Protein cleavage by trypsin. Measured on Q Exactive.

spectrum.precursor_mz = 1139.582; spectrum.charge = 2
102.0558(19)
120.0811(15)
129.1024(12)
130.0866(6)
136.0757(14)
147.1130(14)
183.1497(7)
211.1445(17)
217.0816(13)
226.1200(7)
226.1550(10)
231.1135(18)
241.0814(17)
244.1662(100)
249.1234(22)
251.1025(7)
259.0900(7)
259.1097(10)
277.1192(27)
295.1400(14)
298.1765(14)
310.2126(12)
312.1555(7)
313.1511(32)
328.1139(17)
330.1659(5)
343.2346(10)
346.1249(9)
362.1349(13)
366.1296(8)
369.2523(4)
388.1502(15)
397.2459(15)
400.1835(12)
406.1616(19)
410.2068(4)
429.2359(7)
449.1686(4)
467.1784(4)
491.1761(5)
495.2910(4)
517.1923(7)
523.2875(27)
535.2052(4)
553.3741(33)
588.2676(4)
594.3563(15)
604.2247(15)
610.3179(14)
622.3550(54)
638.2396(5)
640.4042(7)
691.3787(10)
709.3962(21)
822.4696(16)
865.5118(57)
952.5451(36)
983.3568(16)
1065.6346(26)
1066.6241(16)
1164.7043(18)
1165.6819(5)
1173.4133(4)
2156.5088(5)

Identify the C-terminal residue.
K, lysine.

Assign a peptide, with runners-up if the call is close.
EFEESYDTLVLSPGASPLVPK 0.99

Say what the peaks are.
* 147.11 = y1 +K
* 244.17 = y2 +P
* 343.23 = y3 +V
* 553.37 = y5 +PL
* 640.40 = y6 +S
* 865.51 = y9 +PGA
* 952.55 = y10 +S
* 1065.63 = y11 +L
* 1164.70 = y12 +V
* 277.12 = b2 +EF
* 406.16 = b3 +E
* 535.21 = b4 +E
* 129.10 = y1-H2O
* 130.09 = y1-NH3
* 226.16 = y2-H2O
* 259.11 = b2-H2O
* 388.15 = b3-H2O
* 517.19 = b4-H2O
* 604.22 = b5-H2O
* 983.36 = b8-H2O
* 102.06 = a1
* 249.12 = a2
* 183.15 = internal PL-CO
* 211.14 = internal PL
* 217.08 = internal ES
* 226.12 = internal PGA
* 251.10 = internal SY
* 298.18 = internal LSP
* 310.21 = internal PLV
* 312.16 = internal DTL-H2O
* 313.15 = internal SPGA
* 328.11 = internal EES-H2O
* 330.17 = internal DTL
* 346.12 = internal EES
* 366.13 = internal SYD
* 397.25 = internal VLSP
* 410.21 = internal PGASP
* 429.24 = internal DTLV
* 467.18 = internal SYDT
* 523.29 = internal PGASPL
* 120.08 = imm. F
* 136.08 = imm. Y

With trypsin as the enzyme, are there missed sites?
Missed cleavages: none.

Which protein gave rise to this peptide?
Coenzyme A disulfide reductase (TPE_2679, S6A585, Treponema pedis), residues 102 to 122.